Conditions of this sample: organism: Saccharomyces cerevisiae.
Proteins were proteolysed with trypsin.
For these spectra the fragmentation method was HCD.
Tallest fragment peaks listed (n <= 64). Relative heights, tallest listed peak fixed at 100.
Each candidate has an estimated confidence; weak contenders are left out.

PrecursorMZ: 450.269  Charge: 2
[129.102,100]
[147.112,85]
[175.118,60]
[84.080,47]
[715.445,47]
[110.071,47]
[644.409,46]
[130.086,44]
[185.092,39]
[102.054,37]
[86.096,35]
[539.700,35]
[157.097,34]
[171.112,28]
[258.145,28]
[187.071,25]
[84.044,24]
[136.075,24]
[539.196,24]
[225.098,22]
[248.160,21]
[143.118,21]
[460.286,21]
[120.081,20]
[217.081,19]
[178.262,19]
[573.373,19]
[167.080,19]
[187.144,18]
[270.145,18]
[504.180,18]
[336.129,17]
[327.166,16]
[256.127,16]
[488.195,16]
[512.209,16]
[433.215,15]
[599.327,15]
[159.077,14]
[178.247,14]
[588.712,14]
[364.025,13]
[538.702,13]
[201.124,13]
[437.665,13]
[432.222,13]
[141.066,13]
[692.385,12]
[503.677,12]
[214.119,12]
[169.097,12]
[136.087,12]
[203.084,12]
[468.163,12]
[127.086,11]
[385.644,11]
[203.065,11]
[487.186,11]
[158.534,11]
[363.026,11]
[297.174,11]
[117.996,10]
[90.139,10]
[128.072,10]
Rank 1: [Acetyl]-AAAALAGGKK
Match confidence: 0.80
Runners-up: another sequence or form (prob. 0.20)
Measured neutral mass: 898.523 Da
Fragment assignments:
- y1 +K, 147.11
- y5, 460.29
- y6 +L, 573.37
- y7 +A, 644.41
- y8 +A, 715.45
- b2 +[Acetyl]-AA, 185.09
- b3 +A, 256.13
- b4 +A, 327.17
- y1-H2O, 129.10
- y1-NH3, 130.09
- b2-H2O, 167.08
- a2, 157.10
- AAA internal, 214.12
- Imm-K-NH3, 84.08
- Imm-L/I, 86.10